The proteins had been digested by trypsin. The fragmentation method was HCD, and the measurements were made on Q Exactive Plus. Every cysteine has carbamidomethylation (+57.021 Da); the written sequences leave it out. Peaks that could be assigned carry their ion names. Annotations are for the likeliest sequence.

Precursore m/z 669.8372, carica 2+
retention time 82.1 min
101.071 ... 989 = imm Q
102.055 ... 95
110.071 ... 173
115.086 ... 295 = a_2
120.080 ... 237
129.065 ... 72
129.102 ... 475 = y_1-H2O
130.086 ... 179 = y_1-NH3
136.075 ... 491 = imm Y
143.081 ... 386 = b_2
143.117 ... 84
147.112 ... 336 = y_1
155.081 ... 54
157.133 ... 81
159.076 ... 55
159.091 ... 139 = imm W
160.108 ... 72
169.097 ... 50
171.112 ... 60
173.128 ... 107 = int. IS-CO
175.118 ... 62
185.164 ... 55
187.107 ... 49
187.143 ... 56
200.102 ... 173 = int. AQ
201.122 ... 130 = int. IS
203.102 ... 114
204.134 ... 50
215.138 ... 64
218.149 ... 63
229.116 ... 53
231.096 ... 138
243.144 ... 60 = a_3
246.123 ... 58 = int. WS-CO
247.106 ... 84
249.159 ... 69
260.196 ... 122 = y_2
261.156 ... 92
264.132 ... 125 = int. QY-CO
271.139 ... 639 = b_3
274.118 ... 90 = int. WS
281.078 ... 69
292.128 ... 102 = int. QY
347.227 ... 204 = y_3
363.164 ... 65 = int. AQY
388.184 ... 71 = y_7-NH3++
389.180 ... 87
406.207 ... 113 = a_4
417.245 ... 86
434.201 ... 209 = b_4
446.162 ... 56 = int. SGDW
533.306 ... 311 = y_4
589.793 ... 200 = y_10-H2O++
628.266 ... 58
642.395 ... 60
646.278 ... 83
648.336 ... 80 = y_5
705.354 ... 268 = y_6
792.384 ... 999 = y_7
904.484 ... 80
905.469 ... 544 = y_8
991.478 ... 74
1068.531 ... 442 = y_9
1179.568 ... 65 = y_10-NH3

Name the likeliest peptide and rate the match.
AAQYISGDWSLK
Conf.: 0.99

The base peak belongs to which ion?
The ion y_7 gives the peak at m/z 792.384; it corresponds to the last 7 residues (SGDWSLK), charge 1+.

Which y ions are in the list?
y1, y2, y3, y4, y5, y6, y7, y8 and y9.

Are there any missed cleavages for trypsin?
None.